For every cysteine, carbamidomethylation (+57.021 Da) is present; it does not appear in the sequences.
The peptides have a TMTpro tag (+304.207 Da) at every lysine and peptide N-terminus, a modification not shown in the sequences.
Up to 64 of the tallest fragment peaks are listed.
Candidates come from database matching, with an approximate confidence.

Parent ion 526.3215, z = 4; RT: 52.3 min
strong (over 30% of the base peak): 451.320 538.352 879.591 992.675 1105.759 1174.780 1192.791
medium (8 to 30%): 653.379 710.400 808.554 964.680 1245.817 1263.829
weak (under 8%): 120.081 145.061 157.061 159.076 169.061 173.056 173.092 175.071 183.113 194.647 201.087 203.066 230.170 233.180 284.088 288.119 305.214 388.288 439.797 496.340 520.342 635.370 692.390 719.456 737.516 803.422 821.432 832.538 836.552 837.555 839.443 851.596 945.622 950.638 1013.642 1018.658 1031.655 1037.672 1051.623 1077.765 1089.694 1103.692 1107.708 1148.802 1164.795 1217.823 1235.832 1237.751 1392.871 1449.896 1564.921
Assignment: KAAIISAEGDSK (prob. 99%)
Modified residues: only the fixed ones; Monoisotopic mass: 2101.2565 Da; Intensity explained: 88%; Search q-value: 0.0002
Peak identities: 145.061 int. GD-CO, 159.076 int. SA, 173.056 int. GD, 173.092 int. AE-CO, 175.071 int. DS-CO, 201.087 int. AE, 203.066 int. DS, 288.119 int. SAE, 305.214 intact tag, 451.320 y1, 520.342 y2-H2O, 538.352 y2, 635.370 y3-H2O, 653.379 y3, 692.390 y4-H2O, 710.400 y4, 737.516 b1, 808.554 b2, 821.432 y5-H2O, 839.443 y5, 851.596 a3, 879.591 b3, 964.680 a4, 992.675 b4, 1077.765 a5, 1105.759 b5, 1164.795 a6, 1174.780 b6-H2O, 1192.791 b6, 1235.832 a7, 1245.817 b7-H2O, 1263.829 b7, 1392.871 b8, 1449.896 b9, 1564.921 b10

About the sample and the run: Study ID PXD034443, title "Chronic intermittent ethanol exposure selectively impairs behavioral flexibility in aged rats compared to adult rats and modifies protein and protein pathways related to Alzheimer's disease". Sample from Rattus norvegicus. The sample: material: hippocampus; time: young adult (8 weeks old at start); tmt mix: ethanol gavage and water gavage rats; fraction: 10. The digesting enzyme was trypsin. MS instrument: Q Exactive HF.